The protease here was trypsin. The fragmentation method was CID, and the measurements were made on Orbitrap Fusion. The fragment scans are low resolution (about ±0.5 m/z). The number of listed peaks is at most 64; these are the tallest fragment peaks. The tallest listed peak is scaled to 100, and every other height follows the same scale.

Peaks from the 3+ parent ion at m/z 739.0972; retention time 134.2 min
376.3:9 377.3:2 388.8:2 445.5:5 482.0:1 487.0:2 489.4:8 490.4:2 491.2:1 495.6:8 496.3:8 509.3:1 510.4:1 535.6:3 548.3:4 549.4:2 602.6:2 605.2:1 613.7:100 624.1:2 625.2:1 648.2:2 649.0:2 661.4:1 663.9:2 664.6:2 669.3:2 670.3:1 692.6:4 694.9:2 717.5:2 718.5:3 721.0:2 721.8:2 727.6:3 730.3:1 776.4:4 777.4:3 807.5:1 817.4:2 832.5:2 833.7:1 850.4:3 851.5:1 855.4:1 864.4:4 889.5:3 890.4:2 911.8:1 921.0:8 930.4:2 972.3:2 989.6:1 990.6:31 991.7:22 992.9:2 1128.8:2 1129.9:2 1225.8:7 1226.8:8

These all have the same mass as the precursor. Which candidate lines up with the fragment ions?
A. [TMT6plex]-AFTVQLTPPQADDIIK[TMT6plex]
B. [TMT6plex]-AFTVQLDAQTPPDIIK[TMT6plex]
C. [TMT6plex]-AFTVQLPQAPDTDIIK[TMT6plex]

A
b and y ions matched to peaks: 14 for A, 11 for B and 10 for C.

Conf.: 99%
Labelled peaks: 376.3 y1 | 377.3 y1 M+1 | 489.4 y2 | 490.4 y2 M+1 | 495.6 b7++ | 613.7 y9++ | 692.6 b11++ | 717.5 y4 | 832.5 y5 | 833.7 y5 M+1 | 889.5 b6 | 890.4 b6 M+1 | 990.6 b7 | 991.7 b7 M+1 | 1128.8 y8 | 1129.9 y8 M+1 | 1225.8 y9